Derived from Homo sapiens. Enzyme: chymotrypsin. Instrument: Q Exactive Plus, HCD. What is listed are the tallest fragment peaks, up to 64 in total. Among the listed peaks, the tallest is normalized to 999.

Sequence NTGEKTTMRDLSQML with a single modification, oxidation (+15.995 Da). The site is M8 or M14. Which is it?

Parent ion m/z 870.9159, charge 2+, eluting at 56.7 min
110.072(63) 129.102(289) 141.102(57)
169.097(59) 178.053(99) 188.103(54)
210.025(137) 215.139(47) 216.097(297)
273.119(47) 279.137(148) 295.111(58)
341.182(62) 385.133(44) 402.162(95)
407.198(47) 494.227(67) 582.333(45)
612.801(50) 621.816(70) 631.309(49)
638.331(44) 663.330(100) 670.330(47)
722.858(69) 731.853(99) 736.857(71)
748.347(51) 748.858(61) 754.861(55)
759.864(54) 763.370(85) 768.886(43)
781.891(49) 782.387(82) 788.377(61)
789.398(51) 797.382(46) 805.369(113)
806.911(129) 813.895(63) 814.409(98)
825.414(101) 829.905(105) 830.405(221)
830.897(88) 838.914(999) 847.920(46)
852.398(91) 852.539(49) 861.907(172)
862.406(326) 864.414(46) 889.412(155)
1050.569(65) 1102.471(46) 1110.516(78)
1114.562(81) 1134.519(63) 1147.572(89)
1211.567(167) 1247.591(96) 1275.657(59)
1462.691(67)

Looking at y2 at 279.137, b13^2 at 731.853 and b11 at 1247.591, the match is with M14, not with M8. So it is M14: NTGEKTTMRDLSQM(ox)L.

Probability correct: 99%
Ion assignments: 279.137 [y2], 407.198 [y3], 494.227 [y4], 1110.516 [y9], 1211.567 [y10], 670.330 [y11^2], 763.370 [y13^2], 813.895 [y14^2], 216.097 [b2], 273.119 [b3], 402.162 [b4], 631.309 [b6], 1134.519 [b10], 1247.591 [b11], 1462.691 [b13], 731.853 [b13^2], 805.369 [b14^2], 215.139 [y2-CH4SO], 1147.572 [y10-CH4SO], 754.861 [y13-NH3^2], 781.891 [y14-CH4SO^2], 385.133 [b4-NH3], 188.103 [a2], 838.914 [prec-CH4SO^2], 861.907 [prec-H2O^2], 862.406 [prec-NH3^2], 782.387 [y14-CH4SO^2 iso1]